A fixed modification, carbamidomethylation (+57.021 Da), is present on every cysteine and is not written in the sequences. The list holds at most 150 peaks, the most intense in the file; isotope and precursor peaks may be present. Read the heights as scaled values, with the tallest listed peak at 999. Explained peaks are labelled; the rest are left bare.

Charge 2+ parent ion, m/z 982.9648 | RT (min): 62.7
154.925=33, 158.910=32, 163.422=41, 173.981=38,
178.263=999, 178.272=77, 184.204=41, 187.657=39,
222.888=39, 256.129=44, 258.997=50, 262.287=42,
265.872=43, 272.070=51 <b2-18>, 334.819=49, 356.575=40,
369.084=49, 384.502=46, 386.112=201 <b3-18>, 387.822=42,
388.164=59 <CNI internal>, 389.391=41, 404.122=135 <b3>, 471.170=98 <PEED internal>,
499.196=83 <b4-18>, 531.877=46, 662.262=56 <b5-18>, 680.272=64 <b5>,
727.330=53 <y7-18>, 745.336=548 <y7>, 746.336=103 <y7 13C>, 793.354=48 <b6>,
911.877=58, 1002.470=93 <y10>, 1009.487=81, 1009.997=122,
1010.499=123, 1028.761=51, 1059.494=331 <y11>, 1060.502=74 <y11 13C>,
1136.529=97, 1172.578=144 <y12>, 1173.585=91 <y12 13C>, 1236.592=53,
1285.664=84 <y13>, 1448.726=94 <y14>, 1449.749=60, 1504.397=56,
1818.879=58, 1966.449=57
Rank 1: ECNIYLIGGSIPEEDAGK
Conf.: 90%
Formula: C84H133N21O31S; Theoretical neutral mass: 1963.9197 Da; Error: -2.4 ppm; Stretches of unproven order: E1-N3, G9-I11, P12-K18

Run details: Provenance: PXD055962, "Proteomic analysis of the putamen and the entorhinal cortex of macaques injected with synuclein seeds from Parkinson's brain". Baboons were injected in the striatum with small or large alpha-synuclein proteopathic seeds purified from Parkinson's disease brains to study prion-like spreading in primates. Proteomics of the putamen (local) and entorhinal cortex (distant) was performed to assess temporal and spatial responses to seed injection. Recorded for this sample: organism: Papio (baboon). enzyme=trypsin. Precursors were fragmented using HCD; instrument: Orbitrap Fusion Lumos.